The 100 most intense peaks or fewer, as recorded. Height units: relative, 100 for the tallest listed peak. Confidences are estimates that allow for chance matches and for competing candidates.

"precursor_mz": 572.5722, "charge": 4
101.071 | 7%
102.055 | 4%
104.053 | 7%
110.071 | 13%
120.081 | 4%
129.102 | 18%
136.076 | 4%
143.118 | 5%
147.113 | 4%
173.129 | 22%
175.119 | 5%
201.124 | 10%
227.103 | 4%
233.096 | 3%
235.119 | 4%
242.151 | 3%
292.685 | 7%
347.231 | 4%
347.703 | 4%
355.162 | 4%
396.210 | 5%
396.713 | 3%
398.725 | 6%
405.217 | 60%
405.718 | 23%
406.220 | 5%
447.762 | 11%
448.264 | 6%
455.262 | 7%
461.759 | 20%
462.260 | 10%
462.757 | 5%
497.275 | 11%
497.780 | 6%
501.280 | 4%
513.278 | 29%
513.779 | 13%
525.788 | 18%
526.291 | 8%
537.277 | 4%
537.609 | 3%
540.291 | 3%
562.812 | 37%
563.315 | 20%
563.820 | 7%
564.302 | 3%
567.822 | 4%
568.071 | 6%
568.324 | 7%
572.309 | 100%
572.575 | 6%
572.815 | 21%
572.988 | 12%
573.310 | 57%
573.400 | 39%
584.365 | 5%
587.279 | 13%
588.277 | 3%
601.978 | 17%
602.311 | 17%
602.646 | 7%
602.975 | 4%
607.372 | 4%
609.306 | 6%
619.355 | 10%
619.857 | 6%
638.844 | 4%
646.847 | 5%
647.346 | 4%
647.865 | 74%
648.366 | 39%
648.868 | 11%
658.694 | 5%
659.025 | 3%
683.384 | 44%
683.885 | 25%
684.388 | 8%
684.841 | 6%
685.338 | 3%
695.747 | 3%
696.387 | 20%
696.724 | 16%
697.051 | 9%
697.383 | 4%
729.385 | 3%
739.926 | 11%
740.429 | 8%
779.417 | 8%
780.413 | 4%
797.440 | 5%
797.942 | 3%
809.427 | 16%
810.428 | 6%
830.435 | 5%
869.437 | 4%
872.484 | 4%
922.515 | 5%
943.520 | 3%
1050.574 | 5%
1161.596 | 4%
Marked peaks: 101.071 is Imm-Q | 110.071 is Imm-H | 173.129 is a2 | 175.119 is y1 | 201.124 is b2 | 242.151 is internal-LAG | 292.685 is y5^2 | 347.703 is b6^2 | 396.210 is b7-H2O^2 | 396.713 is b7-H2O^2 M+1 | 398.725 is y7^2 | 405.217 is b7^2 | 405.718 is b7^2 M+1 | 406.220 is b7^2 M+2 | 455.262 is b13^3 | 461.759 is b8^2 | 462.260 is b8^2 M+1 | 462.757 is y8^2 | 497.275 is b9^2 | 497.780 is b9^2 M+1 | 513.278 is y9^2 | 513.779 is y9^2 M+1 | 525.788 is b10^2 | 526.291 is b10^2 M+1 | 562.812 is y10^2 | 563.315 is y10^2 M+1 | 563.820 is y10^2 M+2 | 568.071 is p-H2O^4 | 568.324 is p-H2O^4 M+1 | 572.575 is p^4 | 584.365 is y5 | 607.372 is b5 | 619.355 is y11^2 | 619.857 is y11^2 M+1 | 647.865 is y12^2 | 648.366 is y12^2 M+1 | 648.868 is y12^2 M+2 | 658.694 is y18^3 | 659.025 is y18^3 M+1 | 683.384 is y13^2 | 683.885 is y13^2 M+1 | 684.388 is y13^2 M+2 | 696.387 is y19^3 | 696.724 is y19^3 M+1 | 739.926 is y14^2 | 740.429 is y14^2 M+1 | 779.417 is y7-NH3 | 780.413 is y7-NH3 M+1 | 797.440 is y15^2 | 797.942 is y15^2 M+1 | 809.427 is b7 | 810.428 is b7 M+1 | 922.515 is b8 | 1050.574 is b10
Proposed peptide: SLIRHSDLAGLVTQPDRPVGR (confident, 99%)
Modified residues: none; Calculated mass: 2286.2557 Da; Bond coverage: 14 of 20; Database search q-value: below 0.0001; Measured neutral mass: 2286.260 Da; Residues whose order the peaks leave open: S1-L2, R4-H5, P15-D16, R17-G20

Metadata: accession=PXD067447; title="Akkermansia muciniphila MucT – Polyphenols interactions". The biological source of the sample is Akkermansia muciniphila ATCC BAA-835. Cleavage enzyme: trypsin. Acquisition details: instrument Orbitrap Exploris 480, fragmentation HCD.